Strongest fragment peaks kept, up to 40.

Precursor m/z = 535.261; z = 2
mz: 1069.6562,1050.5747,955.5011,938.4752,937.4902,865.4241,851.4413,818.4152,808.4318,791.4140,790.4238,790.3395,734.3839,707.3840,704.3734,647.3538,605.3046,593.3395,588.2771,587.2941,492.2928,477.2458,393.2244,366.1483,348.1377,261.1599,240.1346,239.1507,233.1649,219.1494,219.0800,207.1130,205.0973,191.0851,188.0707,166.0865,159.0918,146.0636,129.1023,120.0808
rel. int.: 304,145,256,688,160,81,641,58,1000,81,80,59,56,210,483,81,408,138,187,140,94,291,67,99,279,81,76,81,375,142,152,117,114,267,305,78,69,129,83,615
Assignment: MSFVQKGSW, confident, 99%
Formula: C49H72N12O13S
Backbone bonds with an ion: 6 of 8
Source protein: Collagen alpha-1(III) chain (COL3A1, P02461)
Residues: 2-10
Stretches of unproven order: K6-S8
Fragment assignments:
205.0973: y1
477.2458: y4
605.3046: y5
704.3734: y6
851.4413: y7
938.4752: y8
219.0800: b2
366.1483: b3
865.4241: b8
587.2941: y5-H2O
588.2771: y5-NH3
348.1377: b3-H2O
191.0851: a2
120.0808: immonium F
159.0918: immonium W

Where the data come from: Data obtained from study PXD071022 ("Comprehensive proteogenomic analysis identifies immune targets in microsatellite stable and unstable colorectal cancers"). Species of origin: Homo sapiens. Digestion: none; peptides measured without protease treatment. The data come from Orbitrap Ascend.